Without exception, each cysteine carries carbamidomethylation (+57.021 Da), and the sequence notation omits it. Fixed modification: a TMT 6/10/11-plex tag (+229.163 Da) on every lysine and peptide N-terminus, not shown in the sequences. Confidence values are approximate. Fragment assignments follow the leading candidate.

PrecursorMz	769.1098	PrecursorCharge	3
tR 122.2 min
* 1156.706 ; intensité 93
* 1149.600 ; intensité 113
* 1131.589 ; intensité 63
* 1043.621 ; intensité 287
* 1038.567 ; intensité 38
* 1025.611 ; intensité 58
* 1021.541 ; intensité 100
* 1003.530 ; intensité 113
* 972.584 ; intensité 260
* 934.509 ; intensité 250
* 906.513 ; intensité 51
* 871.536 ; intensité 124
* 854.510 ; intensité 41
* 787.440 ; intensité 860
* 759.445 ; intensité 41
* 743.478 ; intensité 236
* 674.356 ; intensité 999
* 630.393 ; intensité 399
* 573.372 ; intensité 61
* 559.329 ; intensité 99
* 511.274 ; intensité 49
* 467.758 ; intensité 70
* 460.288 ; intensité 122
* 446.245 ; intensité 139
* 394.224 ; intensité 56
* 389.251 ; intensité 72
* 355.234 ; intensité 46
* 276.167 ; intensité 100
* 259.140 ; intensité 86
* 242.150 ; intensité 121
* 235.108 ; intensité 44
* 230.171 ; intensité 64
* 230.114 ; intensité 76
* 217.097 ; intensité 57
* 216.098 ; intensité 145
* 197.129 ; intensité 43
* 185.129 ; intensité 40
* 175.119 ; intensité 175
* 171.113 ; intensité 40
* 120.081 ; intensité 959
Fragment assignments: {"y1": 175.119, "y2": 276.167, "y3": 389.251, "y4": 460.288, "y5": 573.372, "y6": 630.393, "y7": 743.478, "y8": 871.536, "y9": 972.584, "y10": 1043.621, "y11": 1156.706, "b2": 446.245, "b3": 559.329, "b4": 674.356, "b5": 787.440, "b6": 934.509, "b7": 1021.541, "b8": 1149.600, "y2-17": 259.140, "y8-17": 854.510, "y10-18": 1025.611, "b7-18": 1003.530, "b8-18": 1131.589, "a5": 759.445, "a6": 906.513, "int LG": 171.113, "int LA": 185.129, "int SQ": 216.098, "int FS-18": 217.097, "int TQ": 230.114, "int FS": 235.108, "int QL": 242.150, "int LGLA": 355.234, "Imm-F": 120.081, "tag ion": 230.171}
Plausible peptides:
- SEIDLFSQLATQLGLAITR (99%)
Mods: only the fixed ones | Calculated mass: 2304.2892 Da | Error: +8.0 ppm | Neutral mass: 2304.308 Da | Stretches of unproven order: S1-E2

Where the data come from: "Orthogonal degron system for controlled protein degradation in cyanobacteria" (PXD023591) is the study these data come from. In terms of species, the sample is from Synechococcus elongatus PCC 7942 = FACHB-805. Recorded for this sample: strain: PCC 7942; method: TMT labelling, nanoLC-MS/MS Q Exactive HF-X, HCD DDA; mixed conditions: uninduced, 2 h induced, 4 h induced degron system (3 replicates each). The sample was digested using trypsin.